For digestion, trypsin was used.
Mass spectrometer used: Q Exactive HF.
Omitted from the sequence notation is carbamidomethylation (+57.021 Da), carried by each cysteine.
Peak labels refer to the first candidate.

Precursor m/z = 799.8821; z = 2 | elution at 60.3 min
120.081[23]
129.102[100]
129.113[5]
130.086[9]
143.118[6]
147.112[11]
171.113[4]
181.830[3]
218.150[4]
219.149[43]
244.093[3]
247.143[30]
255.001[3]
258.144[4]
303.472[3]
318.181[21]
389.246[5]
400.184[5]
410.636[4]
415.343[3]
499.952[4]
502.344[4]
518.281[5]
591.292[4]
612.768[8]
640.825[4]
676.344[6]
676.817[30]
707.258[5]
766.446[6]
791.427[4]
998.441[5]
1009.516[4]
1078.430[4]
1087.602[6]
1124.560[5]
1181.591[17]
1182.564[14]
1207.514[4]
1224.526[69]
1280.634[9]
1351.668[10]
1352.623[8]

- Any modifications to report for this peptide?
  No reportable modification.

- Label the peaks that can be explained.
  - 147.112: y1 +K
- 389.246: y3 +LE
- 518.281: y4 +E
- 998.441: y8
- 1224.526: y10 +PE
- 612.768: y10++
- 1352.623: y11 +K
- 676.817: y11++
- 247.143: b2 +FV
- 129.102: y1-H2O
- 130.086: y1-NH3
- 258.144: y2-H2O
- 1207.514: y10-NH3
- 219.149: a2
- 120.081: F immonium

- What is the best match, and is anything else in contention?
  FVKPEDSYDELEK (0.99)

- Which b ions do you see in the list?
  b2.